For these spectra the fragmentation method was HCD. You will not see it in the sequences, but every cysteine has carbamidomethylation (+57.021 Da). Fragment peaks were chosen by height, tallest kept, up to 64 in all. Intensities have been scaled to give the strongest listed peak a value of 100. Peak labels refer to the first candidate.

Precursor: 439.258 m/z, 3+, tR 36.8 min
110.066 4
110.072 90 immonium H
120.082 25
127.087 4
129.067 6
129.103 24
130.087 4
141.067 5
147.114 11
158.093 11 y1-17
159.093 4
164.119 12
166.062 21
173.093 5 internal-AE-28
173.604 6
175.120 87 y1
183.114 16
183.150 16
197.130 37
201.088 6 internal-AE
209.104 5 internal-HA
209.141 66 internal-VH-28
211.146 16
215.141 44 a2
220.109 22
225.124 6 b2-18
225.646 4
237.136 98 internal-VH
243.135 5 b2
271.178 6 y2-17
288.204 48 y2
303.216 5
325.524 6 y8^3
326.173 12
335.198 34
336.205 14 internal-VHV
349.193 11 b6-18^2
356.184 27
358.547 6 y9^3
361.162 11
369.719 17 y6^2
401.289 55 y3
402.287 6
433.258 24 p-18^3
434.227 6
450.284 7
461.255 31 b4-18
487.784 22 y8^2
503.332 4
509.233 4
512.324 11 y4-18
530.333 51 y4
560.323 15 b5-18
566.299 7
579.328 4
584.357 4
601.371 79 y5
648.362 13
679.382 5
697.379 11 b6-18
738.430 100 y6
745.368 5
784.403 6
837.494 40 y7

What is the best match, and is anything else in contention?
ELVHVHAELLR - 99%